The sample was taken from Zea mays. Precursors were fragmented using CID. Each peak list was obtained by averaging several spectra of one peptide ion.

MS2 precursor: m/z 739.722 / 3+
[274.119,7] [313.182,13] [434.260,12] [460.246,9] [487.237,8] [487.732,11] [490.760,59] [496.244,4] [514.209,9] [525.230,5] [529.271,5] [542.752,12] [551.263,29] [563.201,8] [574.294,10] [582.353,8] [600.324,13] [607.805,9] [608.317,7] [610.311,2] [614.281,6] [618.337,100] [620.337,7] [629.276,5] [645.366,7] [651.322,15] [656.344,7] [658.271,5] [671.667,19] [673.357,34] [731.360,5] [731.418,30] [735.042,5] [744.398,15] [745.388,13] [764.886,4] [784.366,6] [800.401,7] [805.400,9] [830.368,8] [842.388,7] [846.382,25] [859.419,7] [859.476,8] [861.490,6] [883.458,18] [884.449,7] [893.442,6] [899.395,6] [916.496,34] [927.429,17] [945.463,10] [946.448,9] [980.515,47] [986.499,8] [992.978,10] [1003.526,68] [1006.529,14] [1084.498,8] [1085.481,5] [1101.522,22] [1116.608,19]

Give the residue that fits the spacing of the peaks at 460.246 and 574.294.
Observed 114.048, residue mass 114.043, matched to asparagine (N).

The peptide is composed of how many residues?
The peptide has 21 residues.

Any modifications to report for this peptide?
No, there is none to report.

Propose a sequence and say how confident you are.
1. LAQFNVADNQLSGQIPSSLSK (prob. 99%)

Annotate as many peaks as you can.
mz,ion
313.182,b3
460.246,b4
574.294,b5
600.324,y6-H2O
618.337,y6
645.366,a6
673.357,b6
731.418,y7
744.398,b7
842.388,b8-NH3
859.419,b8
859.476,y8
916.496,y9
986.499,y10-NH3
1003.526,y10
1084.498,b10-NH3
1101.522,b10
1116.608,y11

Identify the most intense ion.
At m/z 618.337: y6, corresponding to the last 6 residues (PSSLSK), charge 1+.

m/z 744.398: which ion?
m/z 744.398 is due to b7, that is, the first 7 residues (LAQFNVA), charge 1+.